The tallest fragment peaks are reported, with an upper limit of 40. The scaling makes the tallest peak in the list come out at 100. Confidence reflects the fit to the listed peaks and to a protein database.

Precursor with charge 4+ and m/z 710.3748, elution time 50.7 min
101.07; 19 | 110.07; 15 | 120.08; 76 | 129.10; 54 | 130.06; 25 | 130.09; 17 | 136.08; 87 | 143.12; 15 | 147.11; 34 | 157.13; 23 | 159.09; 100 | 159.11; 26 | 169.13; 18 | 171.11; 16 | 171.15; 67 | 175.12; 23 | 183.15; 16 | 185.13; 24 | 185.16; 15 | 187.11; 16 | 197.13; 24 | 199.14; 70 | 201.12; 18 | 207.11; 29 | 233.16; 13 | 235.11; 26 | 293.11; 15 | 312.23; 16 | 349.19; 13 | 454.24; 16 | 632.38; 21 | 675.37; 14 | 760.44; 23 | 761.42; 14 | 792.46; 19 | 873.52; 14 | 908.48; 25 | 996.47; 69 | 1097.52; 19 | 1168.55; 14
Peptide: VVIAYEPVWAIGTGLTATPEDAQATHK
Match probability: 55%
Could also be: VVLAYEPVWAIGTGLTATPEDAQATHK (confidence 30%)
Fragment assignments (top candidate): imm Q at 101.07, imm H at 110.07, y_1-H2O at 129.10, y_1-NH3 at 130.09, imm Y at 136.08, int(IG-CO) at 143.12, y_1 at 147.11, int(IA-CO) at 157.13, imm W at 159.09, int(PV-CO) at 169.13, int(IG) at 171.11, a_2 at 171.15, int(IA) at 185.13, int(PV) at 197.13, b_2 at 199.14, int(AY-CO) at 207.11, int(AY) at 235.11, int(YE) at 293.11, b_3 at 312.23, int(PVWA) at 454.24, b_6 at 675.37, y_9 at 996.47, y_10 at 1097.52, y_11 at 1168.55

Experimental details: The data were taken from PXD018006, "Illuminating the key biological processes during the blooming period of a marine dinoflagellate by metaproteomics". Sampled organism(s): Prorocentrum donghaiense. Recorded for this sample: material: cells (field phytoplankton); setting: coastal sea, dinoflagellate bloom area; extract: tryptic peptides, high-pH reversed-phase fraction. Digest: trypsin. These are HCD spectra acquired on Q Exactive HF.